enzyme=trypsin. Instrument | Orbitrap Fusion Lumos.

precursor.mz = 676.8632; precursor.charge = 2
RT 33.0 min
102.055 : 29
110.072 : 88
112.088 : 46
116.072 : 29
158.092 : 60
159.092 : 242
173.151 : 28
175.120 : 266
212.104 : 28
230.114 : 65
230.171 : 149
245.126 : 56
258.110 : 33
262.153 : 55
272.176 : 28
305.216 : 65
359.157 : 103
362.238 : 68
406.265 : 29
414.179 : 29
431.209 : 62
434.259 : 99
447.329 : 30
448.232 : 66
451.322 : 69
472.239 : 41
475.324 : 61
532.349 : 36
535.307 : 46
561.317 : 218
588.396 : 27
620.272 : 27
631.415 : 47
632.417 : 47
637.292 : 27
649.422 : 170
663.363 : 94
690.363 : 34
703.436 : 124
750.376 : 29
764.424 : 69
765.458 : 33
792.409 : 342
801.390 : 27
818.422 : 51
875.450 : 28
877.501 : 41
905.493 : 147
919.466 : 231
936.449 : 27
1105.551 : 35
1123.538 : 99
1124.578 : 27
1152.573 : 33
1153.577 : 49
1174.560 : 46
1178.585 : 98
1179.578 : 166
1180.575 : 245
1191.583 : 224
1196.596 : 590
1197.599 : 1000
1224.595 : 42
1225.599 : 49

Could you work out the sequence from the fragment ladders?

Given a precursor m/z of 676.8632 and a charge of 2+, the neutral mass equals 1351.712 Da.

Reading the y ions from the C-terminus, with water plus a proton (19.018) as the start:
y1 175.120: +156.102 = R
y2 262.153: +87.033 = S
y3 448.232: +186.079 = W
y4 561.317: +113.085 = L/I
y5 690.363: +129.046 = E
y6 818.422: +128.059 = Q
y7 919.466: +101.044 = T
Remaining mass between the last y ion and MH+: 433.25 = E with the terminal +304.21

b-ion ladder, read starting at the N-terminus, from a single proton (1.007):
b1 434.259: +433.252 = E with the terminal +304.21
b2 535.307: +101.048 = T
b3 663.363: +128.056 = Q
b4 792.409: +129.046 = E
b5 905.493: +113.084 = L/I
How far from the last b ion to MH+ minus water? 429.22 = unidentified residues

The match is the peptide (+304.21)-ETQELWSR. Its calculated mass is 1351.706 Da. The mass differences alone cannot distinguish L from I.

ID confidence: 99%
Marked peaks:
m/z 102.055: imm E
m/z 112.088: imm R-NH3
m/z 158.092: y1-NH3
m/z 159.092: imm W
m/z 175.120: y1
m/z 245.126: y2-NH3
m/z 262.153: y2
m/z 305.216: cleaved tag
m/z 359.157: int(TQE)
m/z 406.265: a1
m/z 431.209: y3-NH3
m/z 434.259: b1
m/z 448.232: y3
m/z 472.239: int(TQEL)
m/z 535.307: b2
m/z 561.317: y4
m/z 663.363: b3
m/z 690.363: y5
m/z 792.409: b4
m/z 801.390: y6-NH3
m/z 818.422: y6
m/z 877.501: a5
m/z 905.493: b5
m/z 919.466: y7